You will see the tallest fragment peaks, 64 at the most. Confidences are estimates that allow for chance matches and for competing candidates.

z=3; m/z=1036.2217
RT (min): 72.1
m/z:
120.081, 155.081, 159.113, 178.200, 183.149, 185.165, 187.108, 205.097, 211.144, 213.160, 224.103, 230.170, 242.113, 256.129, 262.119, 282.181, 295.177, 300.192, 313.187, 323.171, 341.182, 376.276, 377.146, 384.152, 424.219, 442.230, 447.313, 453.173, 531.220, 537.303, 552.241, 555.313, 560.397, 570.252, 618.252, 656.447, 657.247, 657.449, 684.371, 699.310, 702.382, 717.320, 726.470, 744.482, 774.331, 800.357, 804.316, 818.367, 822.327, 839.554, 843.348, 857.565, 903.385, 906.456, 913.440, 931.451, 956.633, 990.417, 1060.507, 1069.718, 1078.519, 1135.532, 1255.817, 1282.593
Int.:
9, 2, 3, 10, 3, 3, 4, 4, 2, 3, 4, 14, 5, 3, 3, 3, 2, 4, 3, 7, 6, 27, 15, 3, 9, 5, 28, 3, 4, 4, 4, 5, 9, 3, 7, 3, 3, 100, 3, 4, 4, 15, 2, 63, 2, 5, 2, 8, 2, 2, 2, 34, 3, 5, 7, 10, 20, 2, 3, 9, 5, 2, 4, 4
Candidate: FGGDPGSVTIFGESAGGESVSVLVLSPLAK(tmt)
Chance of being right: 99%
Could also be: none
Molecular formula: C137[13C]4H225N32[15N]O45
Theoretical neutral mass: 3105.6437 Da
Precursor mass error: -0.1 ppm
Share of listed intensity explained: 85%
Backbone bonds with an ion: 19 of 29
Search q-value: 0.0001
Species: Mus musculus
Stretches of unproven order: F1-G2, P5-G6, E13-V20, S21-V22
Assignments:
120.08	F immonium
155.08	int PG
159.11	int SV-CO
183.15	int PL-CO
185.17	int VL-CO
187.11	int SV
205.10	b2
211.14	int PL
213.16	int VL
224.10	int PGS-H2O
230.17	intact tag
242.11	int PGS
262.12	b3
282.18	int PLA
300.19	int SVL
341.18	int PGSV
376.28	y1
377.15	b4
442.23	int PGSVT
447.31	y2
531.22	b6
555.31	int PGSVTI
560.40	y3
618.25	b7
657.45	y4
699.31	b8-H2O
717.32	b8
726.47	y5-H2O
744.48	y5
800.36	b9-H2O
818.37	b9
839.55	y6-H2O
857.57	y6
913.44	b10-H2O
931.45	b10
956.63	y7
1060.51	b11-H2O
1069.72	y8
1078.52	b11
1135.53	b12
1255.82	y10

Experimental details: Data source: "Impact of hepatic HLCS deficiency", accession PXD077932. Organism of origin: Mus musculus. The protease used was trypsin. Precursors were fragmented using HCD; instrument: Orbitrap Fusion Lumos.